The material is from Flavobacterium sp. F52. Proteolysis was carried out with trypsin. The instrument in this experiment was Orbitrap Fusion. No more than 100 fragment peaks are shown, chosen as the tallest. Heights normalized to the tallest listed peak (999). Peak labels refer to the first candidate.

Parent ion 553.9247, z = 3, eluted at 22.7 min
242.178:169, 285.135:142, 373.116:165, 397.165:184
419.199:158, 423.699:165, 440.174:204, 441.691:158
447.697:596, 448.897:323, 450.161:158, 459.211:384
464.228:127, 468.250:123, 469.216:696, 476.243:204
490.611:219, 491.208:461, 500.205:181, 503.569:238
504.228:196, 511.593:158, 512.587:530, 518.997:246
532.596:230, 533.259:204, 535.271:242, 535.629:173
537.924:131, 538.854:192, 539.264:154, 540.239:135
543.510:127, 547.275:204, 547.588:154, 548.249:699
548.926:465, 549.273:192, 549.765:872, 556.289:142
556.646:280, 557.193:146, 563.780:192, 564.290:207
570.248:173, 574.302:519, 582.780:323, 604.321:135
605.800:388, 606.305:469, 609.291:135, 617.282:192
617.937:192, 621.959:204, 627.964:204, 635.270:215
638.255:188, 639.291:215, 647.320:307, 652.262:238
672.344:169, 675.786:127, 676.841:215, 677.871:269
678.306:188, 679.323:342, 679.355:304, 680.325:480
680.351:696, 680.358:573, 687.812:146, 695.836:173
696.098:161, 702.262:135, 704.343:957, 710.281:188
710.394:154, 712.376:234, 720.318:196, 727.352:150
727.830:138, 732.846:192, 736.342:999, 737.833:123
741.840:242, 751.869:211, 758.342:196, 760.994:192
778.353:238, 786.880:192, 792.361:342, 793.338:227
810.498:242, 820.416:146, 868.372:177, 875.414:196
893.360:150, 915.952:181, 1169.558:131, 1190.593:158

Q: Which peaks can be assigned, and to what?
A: 469.22 y3 +MYR, 679.36 y5 +PI, 549.27 y8 2+ +M[+15.9949]RD, 605.80 y9 2+ +L, 679.32 y10 2+ +M[+15.9949], 736.34 y11 2+ +N, 786.88 y12 2+ +T, 450.16 b4, 710.28 b6 +LM[+15.9949], 491.21 b8 2+ +RD, 564.29 y4-H2O, 647.32 y10-CH4SO 2+, 704.34 y11-CH4SO 2+, 727.83 y11-NH3 2+, 778.35 y12-NH3 2+, 548.25 parent-NH3 3+, 606.31 y9 2+ 13C

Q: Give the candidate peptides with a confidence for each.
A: STNM[+15.9949]LM[+15.9949]RDPIMYR [0.99]

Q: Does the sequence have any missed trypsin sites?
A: The count is 1, after R7.